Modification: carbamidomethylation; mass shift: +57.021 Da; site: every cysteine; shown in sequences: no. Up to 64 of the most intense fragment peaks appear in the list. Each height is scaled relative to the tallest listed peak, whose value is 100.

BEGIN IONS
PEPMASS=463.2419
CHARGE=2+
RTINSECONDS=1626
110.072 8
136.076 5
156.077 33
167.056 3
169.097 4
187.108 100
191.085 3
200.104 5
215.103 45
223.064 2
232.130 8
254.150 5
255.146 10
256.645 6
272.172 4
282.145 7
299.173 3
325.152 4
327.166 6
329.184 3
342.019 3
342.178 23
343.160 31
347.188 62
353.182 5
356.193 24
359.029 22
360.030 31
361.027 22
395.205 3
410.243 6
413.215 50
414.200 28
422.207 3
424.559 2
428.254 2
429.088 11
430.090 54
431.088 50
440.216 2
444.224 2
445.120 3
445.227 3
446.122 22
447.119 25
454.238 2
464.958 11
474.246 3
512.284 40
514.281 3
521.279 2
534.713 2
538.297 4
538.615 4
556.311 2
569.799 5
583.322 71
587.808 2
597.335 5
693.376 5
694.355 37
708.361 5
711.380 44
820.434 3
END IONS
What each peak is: 156.077 -> y1, 255.146 -> y2, 342.178 -> y3, 413.215 -> y4, 512.284 -> y5, 256.645 -> y5 2+, 583.322 -> y6, 711.380 -> y7, 356.193 -> y7 2+, 215.103 -> b2, 343.160 -> b3, 414.200 -> b4, 395.205 -> y4-H2O, 693.376 -> y7-H2O, 694.355 -> y7-NH3, 347.188 -> y7-H2O 2+, 325.152 -> b3-H2O, 187.108 -> a2, 454.238 -> parent-H2O 2+, 200.104 -> internal QA, 299.173 -> internal VQA, 329.184 -> internal AVAS, 110.072 -> imm(H)
Best match: DVQAVASVH (high)
Mods: none; Chemical formula: C39H64N12O14; Calculated mass: 924.4665 Da; Bond coverage: 7 of 8; Protein match: Probable G-protein coupled receptor 156 (GPR156, Q8NFN8); Residues: 409-417; Organism: Homo sapiens; Observed mass: 924.469 Da

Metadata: The sample was obtained from Homo sapiens. Fragmentation: HCD.